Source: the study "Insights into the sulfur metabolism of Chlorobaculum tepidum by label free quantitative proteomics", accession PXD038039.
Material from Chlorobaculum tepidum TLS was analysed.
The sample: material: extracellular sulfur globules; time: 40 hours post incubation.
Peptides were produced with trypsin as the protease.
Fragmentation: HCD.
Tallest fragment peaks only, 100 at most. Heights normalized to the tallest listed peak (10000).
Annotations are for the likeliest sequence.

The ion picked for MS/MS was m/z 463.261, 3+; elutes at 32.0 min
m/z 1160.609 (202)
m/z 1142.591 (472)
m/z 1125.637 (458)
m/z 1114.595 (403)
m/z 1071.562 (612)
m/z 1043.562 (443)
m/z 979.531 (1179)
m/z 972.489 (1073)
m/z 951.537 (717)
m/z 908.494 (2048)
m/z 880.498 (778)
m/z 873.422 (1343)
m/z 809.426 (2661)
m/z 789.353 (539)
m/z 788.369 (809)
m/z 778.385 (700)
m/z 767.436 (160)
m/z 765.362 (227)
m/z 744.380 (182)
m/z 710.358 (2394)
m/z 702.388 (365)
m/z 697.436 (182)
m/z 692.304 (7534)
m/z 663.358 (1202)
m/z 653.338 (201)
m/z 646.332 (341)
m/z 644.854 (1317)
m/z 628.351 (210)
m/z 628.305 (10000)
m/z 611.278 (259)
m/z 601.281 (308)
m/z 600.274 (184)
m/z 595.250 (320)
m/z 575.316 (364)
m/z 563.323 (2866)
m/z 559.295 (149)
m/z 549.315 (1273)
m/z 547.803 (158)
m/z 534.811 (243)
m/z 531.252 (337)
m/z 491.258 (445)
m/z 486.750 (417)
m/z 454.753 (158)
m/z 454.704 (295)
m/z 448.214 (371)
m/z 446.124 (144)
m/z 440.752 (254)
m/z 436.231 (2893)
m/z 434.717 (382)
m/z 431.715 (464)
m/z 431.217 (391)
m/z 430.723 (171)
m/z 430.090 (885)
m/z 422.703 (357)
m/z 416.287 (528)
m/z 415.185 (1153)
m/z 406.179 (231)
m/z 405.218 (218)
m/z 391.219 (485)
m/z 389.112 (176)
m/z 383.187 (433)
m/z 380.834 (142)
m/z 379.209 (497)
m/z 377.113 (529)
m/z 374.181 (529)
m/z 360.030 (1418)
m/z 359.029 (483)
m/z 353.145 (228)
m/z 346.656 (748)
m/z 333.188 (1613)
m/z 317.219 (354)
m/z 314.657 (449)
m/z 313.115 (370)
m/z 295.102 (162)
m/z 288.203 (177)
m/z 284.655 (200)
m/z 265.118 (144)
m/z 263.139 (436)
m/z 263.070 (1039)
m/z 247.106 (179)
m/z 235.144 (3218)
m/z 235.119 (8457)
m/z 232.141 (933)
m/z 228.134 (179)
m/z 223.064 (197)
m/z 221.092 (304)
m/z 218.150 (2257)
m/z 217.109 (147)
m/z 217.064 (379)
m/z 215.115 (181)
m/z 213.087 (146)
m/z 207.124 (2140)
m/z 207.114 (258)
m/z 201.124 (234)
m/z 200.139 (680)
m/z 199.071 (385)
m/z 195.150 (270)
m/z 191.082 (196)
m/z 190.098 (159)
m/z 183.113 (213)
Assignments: y2 = 218.150, y3 = 317.219, y4 = 416.287, y11^2 = 534.811, y12 = 1125.637, y12^2 = 563.323, y13^2 = 644.854, b2 = 263.139, b10 = 972.489, b10^2 = 486.750, b11 = 1071.562, y2-H2O = 200.139, y2-NH3 = 201.124, y7-NH3 = 767.436, a2 = 235.144, a11 = 1043.562
Leading candidate: VYGGGGIRPDVVAK (90%)
PTMs: none | Formula: C62H102N18O18 | Theoretical neutral mass: 1386.7619 Da | Matched intensity: 18% | Backbone bonds with an ion: 6 of 13 | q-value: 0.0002 | Protein match: Carboxyl-terminal protease (ctpA-2, Q8KAA8) | Order not fixed by the main ion series: G4-D10, A13-K14
Probably co-isolated: M[Oxidation]DNLGFGR (2+, m/z 463.21): y2 = 232.141, b2 = 263.070, b3 = 377.113, y3 = 379.209, y4 = 436.231, y5 = 549.315, y6 = 663.358, y7 = 778.385